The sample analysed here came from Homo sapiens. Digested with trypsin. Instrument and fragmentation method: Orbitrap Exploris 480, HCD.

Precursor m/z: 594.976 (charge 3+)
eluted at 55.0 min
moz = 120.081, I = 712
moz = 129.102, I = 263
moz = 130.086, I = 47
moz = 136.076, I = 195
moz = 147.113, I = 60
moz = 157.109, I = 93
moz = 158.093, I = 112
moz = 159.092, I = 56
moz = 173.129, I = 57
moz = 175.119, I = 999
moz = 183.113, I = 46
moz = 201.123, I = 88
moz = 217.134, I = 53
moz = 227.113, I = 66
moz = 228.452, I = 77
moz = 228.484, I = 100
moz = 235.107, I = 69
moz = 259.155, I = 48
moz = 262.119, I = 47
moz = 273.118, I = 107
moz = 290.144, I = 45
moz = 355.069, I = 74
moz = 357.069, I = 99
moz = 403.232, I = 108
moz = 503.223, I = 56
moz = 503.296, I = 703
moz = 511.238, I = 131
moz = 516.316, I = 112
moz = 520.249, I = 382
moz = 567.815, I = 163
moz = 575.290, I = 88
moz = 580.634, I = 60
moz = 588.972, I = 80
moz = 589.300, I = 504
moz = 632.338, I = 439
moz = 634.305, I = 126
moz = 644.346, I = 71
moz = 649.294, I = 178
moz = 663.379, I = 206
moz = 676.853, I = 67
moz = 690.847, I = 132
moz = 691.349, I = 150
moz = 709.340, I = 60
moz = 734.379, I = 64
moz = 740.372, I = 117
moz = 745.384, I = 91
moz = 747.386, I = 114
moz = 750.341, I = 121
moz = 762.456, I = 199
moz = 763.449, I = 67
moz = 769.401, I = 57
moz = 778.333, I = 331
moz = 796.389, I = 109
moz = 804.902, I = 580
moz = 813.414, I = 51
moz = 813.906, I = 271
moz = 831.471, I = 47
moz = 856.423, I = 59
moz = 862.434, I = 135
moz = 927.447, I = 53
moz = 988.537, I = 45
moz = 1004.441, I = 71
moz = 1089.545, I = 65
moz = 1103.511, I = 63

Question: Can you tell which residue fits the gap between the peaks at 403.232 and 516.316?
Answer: Observed difference: 113.084. Matching residue: leucine or isoleucine (L/I). Residue mass: 113.084.

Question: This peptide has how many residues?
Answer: Residues: 14.

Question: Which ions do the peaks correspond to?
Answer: y1 +R 175.119; y2 +D 290.144; y3 +L 403.232; y4 +L 516.316; y5 +F 663.379; y6 +V 762.456; y8++ +SR 503.296; y9++ +E 567.815; y10++ +E 632.338; y12++ +TD 740.372; y13++ +F 813.906; b4 520.249; b5 +E 649.294; b6 +E 778.333; b8++ +SR 511.238; b10++ +VF 634.305; b11++ +L 690.847; b12++ +L 747.386; b13++ +D 804.902; y1-H2O 157.109; y1-NH3 158.093; y2-NH3 273.118; b4-NH3 503.223; b8-NH3 1004.441; b9-NH3 1103.511; b13-NH3++ 796.389; a6 750.341; parent-H2O+++ 588.972; parent-NH3+++ 589.300; immonium F 120.081; b11++ M+1 691.349

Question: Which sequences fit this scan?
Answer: RFTDEESRVFLLDR - high

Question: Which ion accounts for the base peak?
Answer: It is y1 at m/z 175.119: the last residue (R), charge 1+.

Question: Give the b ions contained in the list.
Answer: b4, b5, b6, b8, b10, b11, b12 and b13.